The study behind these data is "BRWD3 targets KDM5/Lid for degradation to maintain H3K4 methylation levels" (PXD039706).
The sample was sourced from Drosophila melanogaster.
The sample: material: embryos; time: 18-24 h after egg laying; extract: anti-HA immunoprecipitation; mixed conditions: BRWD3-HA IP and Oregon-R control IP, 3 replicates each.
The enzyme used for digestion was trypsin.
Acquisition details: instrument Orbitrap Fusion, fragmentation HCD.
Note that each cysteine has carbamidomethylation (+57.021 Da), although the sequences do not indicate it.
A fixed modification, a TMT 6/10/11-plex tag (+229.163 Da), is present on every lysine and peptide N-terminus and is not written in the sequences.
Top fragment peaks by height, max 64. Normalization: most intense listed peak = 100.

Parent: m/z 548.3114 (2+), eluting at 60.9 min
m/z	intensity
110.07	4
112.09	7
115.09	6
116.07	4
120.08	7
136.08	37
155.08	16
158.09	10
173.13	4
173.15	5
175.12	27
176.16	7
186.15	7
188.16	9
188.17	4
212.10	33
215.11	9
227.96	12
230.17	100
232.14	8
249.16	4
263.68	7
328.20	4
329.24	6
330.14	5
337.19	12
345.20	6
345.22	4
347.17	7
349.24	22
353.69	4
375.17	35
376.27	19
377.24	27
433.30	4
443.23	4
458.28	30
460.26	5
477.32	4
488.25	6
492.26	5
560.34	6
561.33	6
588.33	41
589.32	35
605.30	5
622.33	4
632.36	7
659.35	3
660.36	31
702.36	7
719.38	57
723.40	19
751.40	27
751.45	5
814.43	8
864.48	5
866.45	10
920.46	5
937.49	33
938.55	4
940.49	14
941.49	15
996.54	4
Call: FPNYIGR
Match probability: 99%
Also possible: none in contention
Modified residues: only the fixed ones
Formula: C49[13C]4H79N12[15N]O12
Bonds covered: 6 of 6
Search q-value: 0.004
Source protein: Actin-related protein 1 (Arp1, P45889)
Location: 35-41
Taxon: Drosophila melanogaster
Residues the ladder does not order: none
Marked peaks: 175.12 (y1); 232.14 (y2); 345.22 (y3); 622.33 (y5); 719.38 (y6); 377.24 (b1); 588.33 (b3); 751.40 (b4); 864.48 (b5); 158.09 (y1-NH3); 215.11 (y2-NH3); 328.20 (y3-NH3); 605.30 (y5-NH3); 702.36 (y6-NH3); 349.24 (a1); 560.34 (a3); 723.40 (a4); 375.17 (internal PNY); 488.25 (internal PNYI); 112.09 (immonium R-NH3); 120.08 (immonium F); 136.08 (immonium Y); 230.17 (cleaved tag)